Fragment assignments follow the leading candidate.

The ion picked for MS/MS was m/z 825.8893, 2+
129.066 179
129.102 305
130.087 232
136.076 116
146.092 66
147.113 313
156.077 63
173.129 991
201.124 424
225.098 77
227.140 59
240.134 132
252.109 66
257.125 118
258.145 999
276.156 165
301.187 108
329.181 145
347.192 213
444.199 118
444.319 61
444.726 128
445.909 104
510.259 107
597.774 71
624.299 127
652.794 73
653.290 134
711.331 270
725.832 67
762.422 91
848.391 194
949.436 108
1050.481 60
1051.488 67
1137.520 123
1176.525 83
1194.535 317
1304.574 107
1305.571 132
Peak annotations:
147.113,y1 +K
276.156,y2 +E
347.192,y3 +A
510.259,y4 +Y
624.299,y5 +N
711.331,y6 +S
848.391,y7 +H
949.436,y8 +T
1050.481,y9 +T
1137.520,y10 +S
1194.535,y11 +G
597.774,y11++
725.832,y14++ +GAQ
201.124,b2 +SL
258.145,b3 +G
329.181,b4 +A
1304.574,b13
652.794,b13++
129.102,y1-H2O
130.087,y1-NH3
1176.525,y11-H2O
1305.571,y12-NH3
653.290,y12-NH3++
240.134,b3-H2O
173.129,a2
301.187,a4
129.066,internal GA
225.098,internal HS
257.125,internal GAQ
136.076,imm(Y)
1051.488,y9 isotope
Possible peptides:
#1 SLGAQGSTTHSNYAEK | 99%
Modified residues: none
Mass error: -0.3 ppm
Explained intensity: 90%
Stretches of unproven order: S1-L2

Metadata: The digest was prepared with trypsin. Instrument: Q Exactive; fragmentation: HCD.